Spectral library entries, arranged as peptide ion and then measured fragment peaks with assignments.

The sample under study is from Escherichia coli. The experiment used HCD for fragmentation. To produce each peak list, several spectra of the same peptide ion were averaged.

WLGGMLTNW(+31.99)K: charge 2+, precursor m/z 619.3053
86.097 / 571 <L/I immonium>
104.053 / 104 <M immonium>
110.072 / 67
116.071 / 67
120.081 / 165
129.102 / 221 <y1-H2O>
130.065 / 379
130.086 / 104 <y1-NH3>
132.081 / 130
136.076 / 132
147.113 / 218 <y1>
159.092 / 775 <W immonium>
170.060 / 228
175.087 / 136
175.119 / 101
186.125 / 67
187.087 / 152
200.143 / 316
201.066 / 156
215.140 / 67 <internal-LT>
217.135 / 142 <internal-ML-CO>
227.155 / 144
229.155 / 458
244.131 / 87
245.131 / 78 <internal-ML>
246.091 / 80 <internal-GGM>
249.160 / 95
255.150 / 692
272.176 / 999 <a2>
277.155 / 118
283.144 / 112
300.172 / 139 <b2>
303.153 / 86
331.179 / 171
347.173 / 129 <y2-H2O>
479.224 / 76 <y3>
580.272 / 106 <y4>
874.442 / 191
938.441 / 371 <y8>
1051.525 / 79 <y9>
Confidence in the match: 0.98

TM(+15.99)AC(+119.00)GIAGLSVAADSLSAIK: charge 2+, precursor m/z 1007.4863
157.098 / 167
175.119 / 92
205.101 / 281
229.156 / 135
233.096 / 369
304.133 / 234
366.062 / 116
418.267 / 200 <y4>
455.267 / 91
580.133 / 149
583.327 / 200
598.150 / 93
618.383 / 275 <y6>
626.318 / 112
683.235 / 127
693.223 / 125
711.234 / 100
733.410 / 180 <y7>
764.261 / 98
781.446 / 246
804.449 / 246 <y8>
809.419 / 563
821.281 / 96
872.435 / 91
875.485 / 488 <y9>
929.468 / 253
974.554 / 271 <y10>
1000.495 / 196
1061.586 / 781 <y11>
1071.532 / 184
1170.601 / 193
1174.671 / 205 <y12>
1231.692 / 891 <y13>
1240.701 / 126
1241.662 / 216
1302.730 / 999 <y14>
1340.705 / 158
1411.748 / 105
1415.812 / 95 <y15>
1472.835 / 193 <y16>
Confidence in the match: 0.99

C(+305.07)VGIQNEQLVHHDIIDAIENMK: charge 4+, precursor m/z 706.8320
199.108 / 207
201.124 / 212
227.103 / 246
229.156 / 208
231.043 / 434
235.021 / 233
244.129 / 223
308.092 / 206
329.183 / 210
392.198 / 355 <y3>
428.215 / 209 <internal-AIEN>
490.144 / 261 <b2-H2O>
503.230 / 198 <y4-H2O>
521.239 / 521 <y4>
565.175 / 245 <b3>
603.226 / 225
615.337 / 210
634.325 / 319 <y5>
636.301 / 265
679.355 / 800
679.603 / 713
718.356 / 265 <y12^2>
745.426 / 283
820.390 / 999 <y7>
824.437 / 415 <y14^2>
830.102 / 581
873.120 / 900
876.930 / 270
879.949 / 289 <y15-NH3^2>
905.469 / 885
933.474 / 575 <y8>
953.458 / 306
1010.005 / 372 <y17^2>
1046.564 / 604 <y9>
1050.536 / 421
1065.521 / 270 <y18-NH3^2>
1115.061 / 211
1161.583 / 239 <y10>
1163.583 / 323
1298.647 / 259 <y11>
Confidence in the match: 0.99